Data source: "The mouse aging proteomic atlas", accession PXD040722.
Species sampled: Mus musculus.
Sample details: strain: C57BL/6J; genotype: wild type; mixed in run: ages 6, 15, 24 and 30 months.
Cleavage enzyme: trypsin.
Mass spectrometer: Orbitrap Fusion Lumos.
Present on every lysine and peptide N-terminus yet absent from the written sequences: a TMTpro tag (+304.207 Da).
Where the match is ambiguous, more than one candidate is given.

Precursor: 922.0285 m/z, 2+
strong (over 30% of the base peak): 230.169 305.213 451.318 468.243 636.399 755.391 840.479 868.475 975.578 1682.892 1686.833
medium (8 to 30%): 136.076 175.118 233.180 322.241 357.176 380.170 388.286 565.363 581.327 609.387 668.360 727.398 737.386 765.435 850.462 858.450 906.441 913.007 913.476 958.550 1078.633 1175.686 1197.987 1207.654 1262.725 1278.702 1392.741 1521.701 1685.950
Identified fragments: 451.32 is y1; 565.36 is y2; 636.40 is y3; 765.44 is y4; 975.58 is y6; 1175.69 is y8; 1262.73 is y9; 468.24 is b1; 581.33 is b2; 668.36 is b3; 755.39 is b4; 868.48 is b5; 1207.65 is b8; 1278.70 is b9; 1392.74 is b10; 958.55 is y6-NH3; 737.39 is b4-H2O; 850.46 is b5-H2O; 727.40 is a4; 840.48 is a5; 305.21 is cleaved tag
Peptide call: M(diox)ISSLPIEANK (90%)
Explained intensity: 65%
Bond coverage: 9 of 10
Neutral mass: 1842.042 Da